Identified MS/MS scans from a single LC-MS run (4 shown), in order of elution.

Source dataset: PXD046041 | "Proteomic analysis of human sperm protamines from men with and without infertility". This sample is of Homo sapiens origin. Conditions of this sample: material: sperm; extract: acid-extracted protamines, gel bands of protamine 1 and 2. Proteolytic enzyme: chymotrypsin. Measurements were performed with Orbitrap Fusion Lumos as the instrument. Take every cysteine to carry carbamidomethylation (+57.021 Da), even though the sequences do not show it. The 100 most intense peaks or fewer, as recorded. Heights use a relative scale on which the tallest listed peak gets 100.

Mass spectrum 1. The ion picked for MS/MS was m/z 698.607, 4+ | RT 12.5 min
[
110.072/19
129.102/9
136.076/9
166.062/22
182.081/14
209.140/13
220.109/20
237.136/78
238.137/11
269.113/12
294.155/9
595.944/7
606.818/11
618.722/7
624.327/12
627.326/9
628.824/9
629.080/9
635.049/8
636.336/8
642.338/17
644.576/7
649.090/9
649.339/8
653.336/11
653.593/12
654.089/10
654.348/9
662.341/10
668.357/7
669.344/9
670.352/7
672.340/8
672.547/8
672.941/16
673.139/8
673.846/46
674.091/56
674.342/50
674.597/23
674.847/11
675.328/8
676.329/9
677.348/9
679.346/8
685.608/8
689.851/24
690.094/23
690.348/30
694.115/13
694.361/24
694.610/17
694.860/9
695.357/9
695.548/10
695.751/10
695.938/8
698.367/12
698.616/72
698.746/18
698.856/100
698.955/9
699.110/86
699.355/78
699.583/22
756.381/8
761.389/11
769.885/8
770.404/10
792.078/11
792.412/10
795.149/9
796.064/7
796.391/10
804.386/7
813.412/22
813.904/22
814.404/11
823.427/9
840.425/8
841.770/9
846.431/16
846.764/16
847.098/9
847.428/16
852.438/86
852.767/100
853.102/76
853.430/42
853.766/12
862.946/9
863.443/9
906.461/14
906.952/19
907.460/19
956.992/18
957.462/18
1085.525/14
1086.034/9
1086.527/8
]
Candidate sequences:
  VHGLSKEQTSVSGAQKGRKQGGSQSSY [90%]
Modifications: none; Elemental formula: C115H191N39O42
Annotation: immonium H (110.072); immonium Y (136.076); y1 (182.081); a2 (209.140); b2 (237.136); b2 13C (238.137); y2 (269.113); b3 (294.155); b12²⁺ (627.326); y26⁴⁺ (673.846); y26⁴⁺ 13C (674.091); y26⁴⁺ 13C2 (674.342); y26⁴⁺ 13C3 (674.597); precursor-H2O⁴⁺ (694.115); precursor-NH3⁴⁺ (694.361); precursor-NH3⁴⁺ 13C (694.610); precursor-NH3⁴⁺ 13C2 (694.860); precursor⁴⁺ (698.616); y15-NH3²⁺ (761.389); y15²⁺ (769.885); y16-H2O²⁺ (804.386); y16²⁺ (813.412); b25³⁺ (841.770); y25³⁺ (852.438); y25³⁺ 13C (852.767); y25³⁺ 13C2 (853.102); y25³⁺ 13C3 (853.430); y17²⁺ (862.946); y17²⁺ 13C (863.443); y18²⁺ (906.461); y19²⁺ (956.992); y21²⁺ (1085.525); y21²⁺ 13C (1086.034); y21²⁺ 13C2 (1086.527)

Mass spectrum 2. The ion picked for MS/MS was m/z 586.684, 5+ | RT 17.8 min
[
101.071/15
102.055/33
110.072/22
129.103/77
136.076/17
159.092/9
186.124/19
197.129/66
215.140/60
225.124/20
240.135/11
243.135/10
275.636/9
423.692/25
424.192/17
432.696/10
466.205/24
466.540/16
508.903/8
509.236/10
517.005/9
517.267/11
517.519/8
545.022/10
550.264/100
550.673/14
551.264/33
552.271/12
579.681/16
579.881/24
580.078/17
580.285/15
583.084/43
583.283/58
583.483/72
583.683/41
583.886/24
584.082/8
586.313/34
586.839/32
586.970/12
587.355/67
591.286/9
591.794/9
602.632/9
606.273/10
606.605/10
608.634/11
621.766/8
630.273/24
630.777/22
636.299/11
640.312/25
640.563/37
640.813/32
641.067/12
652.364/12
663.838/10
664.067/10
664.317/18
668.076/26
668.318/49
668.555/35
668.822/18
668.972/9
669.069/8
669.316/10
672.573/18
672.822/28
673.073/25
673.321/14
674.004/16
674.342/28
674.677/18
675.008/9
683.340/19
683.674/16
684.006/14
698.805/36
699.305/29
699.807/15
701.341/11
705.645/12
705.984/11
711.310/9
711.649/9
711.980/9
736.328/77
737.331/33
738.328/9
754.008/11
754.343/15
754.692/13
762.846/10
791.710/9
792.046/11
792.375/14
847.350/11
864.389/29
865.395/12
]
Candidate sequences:
  ELEGKIKEWYEKHGNSHQGEPRDY [99%]
Modifications: none; Elemental formula: C129H189N37O42
Annotation: immonium Q (101.071); a1 (102.055); immonium H (110.072); immonium Y (136.076); immonium W (159.092); internal GK (186.124); a2 (215.140); b2-H2O (225.124); b2 (243.135); y4²⁺ (275.636); y7-H2O²⁺ (423.692); y7-H2O²⁺ 13C (424.192); y7²⁺ (432.696); y12³⁺ (466.205); y12³⁺ 13C (466.540); y13³⁺ (508.903); y13³⁺ 13C (509.236); y4 (550.264); y4 13C (551.264); y4 13C2 (552.271); precursor-H2O⁵⁺ (583.084); precursor-NH3⁵⁺ (583.283); precursor-NH3⁵⁺ 13C (583.483); precursor-NH3⁵⁺ 13C2 (583.683); precursor-NH3⁵⁺ 13C3 (583.886); y15³⁺ (606.273); y15³⁺ 13C (606.605); y11-NH3²⁺ (621.766); y11²⁺ (630.273); y11²⁺ 13C (630.777); b6-H2O (652.364); y12²⁺ (698.805); y12²⁺ 13C (699.305); y12²⁺ 13C2 (699.807); y17³⁺ (711.310); y17³⁺ 13C (711.649); y17³⁺ 13C2 (711.980); y6 (736.328); y6 13C (737.331); y6 13C2 (738.328); y18³⁺ (754.008); y18³⁺ 13C (754.343); y13²⁺ (762.846); y19³⁺ (791.710); y19³⁺ 13C (792.046); y19³⁺ 13C2 (792.375); y7-NH3 (847.350); y7 (864.389); y7 13C (865.395)

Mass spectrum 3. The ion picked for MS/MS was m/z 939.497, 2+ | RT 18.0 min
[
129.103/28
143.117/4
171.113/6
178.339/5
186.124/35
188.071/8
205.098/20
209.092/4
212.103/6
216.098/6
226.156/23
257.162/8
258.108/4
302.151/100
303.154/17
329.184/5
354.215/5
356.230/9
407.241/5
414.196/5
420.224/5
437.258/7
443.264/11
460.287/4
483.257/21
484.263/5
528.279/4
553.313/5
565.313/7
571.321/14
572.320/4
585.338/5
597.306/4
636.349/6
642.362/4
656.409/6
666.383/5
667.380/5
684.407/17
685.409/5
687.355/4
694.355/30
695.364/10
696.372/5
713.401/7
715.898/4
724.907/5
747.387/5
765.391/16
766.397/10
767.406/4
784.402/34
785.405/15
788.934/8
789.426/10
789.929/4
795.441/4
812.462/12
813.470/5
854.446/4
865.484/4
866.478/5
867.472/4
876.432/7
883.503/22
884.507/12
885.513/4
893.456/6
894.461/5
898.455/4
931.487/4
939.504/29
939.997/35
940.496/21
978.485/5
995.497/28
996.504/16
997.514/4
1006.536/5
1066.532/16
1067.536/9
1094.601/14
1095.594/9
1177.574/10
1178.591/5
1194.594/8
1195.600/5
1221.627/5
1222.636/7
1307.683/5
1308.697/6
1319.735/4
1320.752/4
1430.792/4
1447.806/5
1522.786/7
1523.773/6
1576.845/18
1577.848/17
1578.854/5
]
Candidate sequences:
  VAGKSQIQAPNPKQEPW [99%]
Modifications: none; Elemental formula: C84H132N24O25
Annotation: a2 (143.117); b2 (171.113); internal GK (186.124); y1 (205.098); internal PN (212.103); internal SQ (216.098); internal PK (226.156); internal KQ (257.162); internal QE (258.108); y2 (302.151); y2 13C (303.154); internal SQI (329.184); internal PKQ (354.215); b4 (356.230); b5 (443.264); internal PKQE (483.257); internal PKQE 13C (484.263); b6-H2O (553.313); internal PNPKQ (565.313); b6 (571.321); b6 13C (572.320); a7 (656.409); b7 (684.407); b7 13C (685.409); y5 (687.355); internal PNPKQE (694.355); internal PNPKQE 13C (695.364); internal PNPKQE 13C2 (696.372); b14-NH3²⁺ (715.898); y6 (784.402); y6 13C (785.405); b15²⁺ (788.934); b8-NH3 (795.441); b8 (812.462); b8 13C (813.470); y15²⁺ (854.446); b9-H2O (865.484); b9-NH3 (866.478); b9 (883.503); b9 13C (884.507); b9 13C2 (885.513); precursor²⁺ (939.504); y8 (995.497); y8 13C (996.504); y8 13C2 (997.514); y9 (1066.532); y9 13C (1067.536); b11 (1094.601); y10-NH3 (1177.574); y10 (1194.594); y10 13C (1195.600); y11 (1307.683); y11 13C (1308.697); b13 (1319.735); b14-NH3 (1430.792); b14 (1447.806); b15 (1576.845); b15 13C (1577.848); b15 13C2 (1578.854)

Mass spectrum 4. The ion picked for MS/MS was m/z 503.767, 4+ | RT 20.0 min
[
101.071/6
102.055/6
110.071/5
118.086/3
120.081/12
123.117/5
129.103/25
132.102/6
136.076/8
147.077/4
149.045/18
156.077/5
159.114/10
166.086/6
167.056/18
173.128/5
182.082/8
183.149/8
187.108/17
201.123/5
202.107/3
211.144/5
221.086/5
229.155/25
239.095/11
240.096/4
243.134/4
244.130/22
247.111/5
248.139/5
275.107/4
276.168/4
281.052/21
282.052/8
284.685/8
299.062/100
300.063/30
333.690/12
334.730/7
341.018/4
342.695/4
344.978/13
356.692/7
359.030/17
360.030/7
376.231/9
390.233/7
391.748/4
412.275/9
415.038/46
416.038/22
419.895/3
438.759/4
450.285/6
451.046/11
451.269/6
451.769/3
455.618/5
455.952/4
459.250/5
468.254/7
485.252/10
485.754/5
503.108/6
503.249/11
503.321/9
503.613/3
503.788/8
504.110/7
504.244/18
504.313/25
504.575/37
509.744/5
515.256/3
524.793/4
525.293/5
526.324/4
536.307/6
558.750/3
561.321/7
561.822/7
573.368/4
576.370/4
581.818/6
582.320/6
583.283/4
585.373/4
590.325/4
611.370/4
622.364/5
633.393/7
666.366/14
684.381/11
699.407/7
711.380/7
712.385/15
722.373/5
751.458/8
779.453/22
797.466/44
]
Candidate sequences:
  SVKLGHPDTLNQGEFKEL [90%]
Modifications: none; Elemental formula: C89H142N24O29
Annotation: immonium Q (101.071); immonium E (102.055); immonium H (110.071); immonium F (120.081); y1 (132.102); a2 (159.114); b2 (187.108); y2-H2O (243.134); b9-H2O²⁺ (459.250); b9²⁺ (468.254); b10²⁺ (524.793); b10²⁺ 13C (525.293); y4 (536.307); b11²⁺ (581.818); b11²⁺ 13C (582.320); b6 (622.364); y6 (722.373)